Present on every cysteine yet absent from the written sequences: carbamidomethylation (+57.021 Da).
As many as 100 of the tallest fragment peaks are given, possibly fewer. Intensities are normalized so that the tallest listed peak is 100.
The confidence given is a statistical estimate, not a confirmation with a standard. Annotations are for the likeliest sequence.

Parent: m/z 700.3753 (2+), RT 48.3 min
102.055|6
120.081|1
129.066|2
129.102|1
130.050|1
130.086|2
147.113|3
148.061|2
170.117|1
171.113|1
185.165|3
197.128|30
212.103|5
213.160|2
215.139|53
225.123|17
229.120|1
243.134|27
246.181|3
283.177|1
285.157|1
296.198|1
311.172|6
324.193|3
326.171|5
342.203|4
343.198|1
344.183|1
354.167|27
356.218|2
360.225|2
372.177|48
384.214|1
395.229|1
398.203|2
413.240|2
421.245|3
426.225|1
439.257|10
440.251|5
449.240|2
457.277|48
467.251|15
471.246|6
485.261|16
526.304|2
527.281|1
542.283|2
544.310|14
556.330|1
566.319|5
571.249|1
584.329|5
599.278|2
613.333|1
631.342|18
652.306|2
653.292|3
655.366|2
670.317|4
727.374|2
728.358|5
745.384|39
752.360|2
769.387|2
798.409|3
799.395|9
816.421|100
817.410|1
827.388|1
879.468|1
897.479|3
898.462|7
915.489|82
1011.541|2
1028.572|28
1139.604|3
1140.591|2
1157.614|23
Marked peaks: 147.113: y1 +K; 246.181: y2 +V; 360.225: y3 +N; 457.277: y4 +P; 544.310: y5 +S; 631.342: y6 +S; 745.384: y7 +N; 816.421: y8 +A; 915.489: y9 +V; 1028.572: y10 +I; 1157.614: y11 +E; 243.134: b2 +EI; 372.177: b3 +E; 485.261: b4 +I; 584.329: b5 +V; 655.366: b6 +A; 129.102: y1-H2O; 130.086: y1-NH3; 343.198: y3-NH3; 440.251: y4-NH3; 526.304: y5-H2O; 527.281: y5-NH3; 613.333: y6-H2O; 727.374: y7-H2O; 728.358: y7-NH3; 798.409: y8-H2O; 799.395: y8-NH3; 897.479: y9-H2O; 898.462: y9-NH3; 449.240: y9-H2O++; 1011.541: y10-NH3; 1139.604: y11-H2O; 1140.591: y11-NH3; 225.123: b2-H2O; 354.167: b3-H2O; 467.251: b4-H2O; 566.319: b5-H2O; 102.055: a1; 215.139: a2; 344.183: a3; 171.113: int. VA; 185.165: int. IV-CO; 212.103: int. PN; 213.160: int. IV; 285.157: int. VAN; 311.172: int. PNV; 324.193: int. EIV-H2O; 342.203: int. EIV; 356.218: int. IEI; 398.203: int. SPNV; 413.240: int. EIVA
Proposed peptide: EIEIVANSSPNVK (secure)
Monoisotopic mass: 1398.7355 Da
Observed mass: 1398.736 Da

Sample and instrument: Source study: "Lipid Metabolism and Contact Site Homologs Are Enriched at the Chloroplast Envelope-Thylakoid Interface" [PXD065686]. Origin (species): Lathyrus oleraceus. The sample: material: chloroplast membrane fraction; extract: sucrose gradient membrane fraction, in-gel tryptic digest. Proteolysis: trypsin. Tandem mass spectra were obtained on Orbitrap Eclipse.